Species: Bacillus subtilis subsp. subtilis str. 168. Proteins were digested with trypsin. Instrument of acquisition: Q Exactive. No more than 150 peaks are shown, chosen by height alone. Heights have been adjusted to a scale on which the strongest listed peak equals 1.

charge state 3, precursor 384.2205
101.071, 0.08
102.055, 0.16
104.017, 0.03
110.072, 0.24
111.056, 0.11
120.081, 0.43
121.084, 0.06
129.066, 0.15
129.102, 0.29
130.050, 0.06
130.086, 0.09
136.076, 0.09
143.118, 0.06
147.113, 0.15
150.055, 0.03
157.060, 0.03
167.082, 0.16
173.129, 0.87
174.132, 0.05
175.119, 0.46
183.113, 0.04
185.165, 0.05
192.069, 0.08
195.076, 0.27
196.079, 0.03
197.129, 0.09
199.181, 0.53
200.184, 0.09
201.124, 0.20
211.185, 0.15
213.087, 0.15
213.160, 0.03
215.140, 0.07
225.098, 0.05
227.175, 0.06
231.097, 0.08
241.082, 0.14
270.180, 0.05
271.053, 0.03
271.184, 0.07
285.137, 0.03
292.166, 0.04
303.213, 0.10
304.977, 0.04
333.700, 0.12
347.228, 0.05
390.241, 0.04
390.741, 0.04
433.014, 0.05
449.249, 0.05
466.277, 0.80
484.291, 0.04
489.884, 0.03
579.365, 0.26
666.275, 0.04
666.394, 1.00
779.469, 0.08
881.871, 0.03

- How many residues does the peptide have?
  9 residues in total.

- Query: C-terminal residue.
  Arginine [R].

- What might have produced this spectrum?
  EELISIYKR (secure)

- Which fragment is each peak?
  a1 (102.055), Imm-Y (136.076), y1 (175.119), a2 (231.097), b2-18 (241.082), y2 (303.213), y5^2 (333.700), y6^2 (390.241), y3-17 (449.249), y3 (466.277), y4 (579.365), y5 (666.394), y6 (779.469)

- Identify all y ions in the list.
  y1, y2, y3, y4, y5 and y6.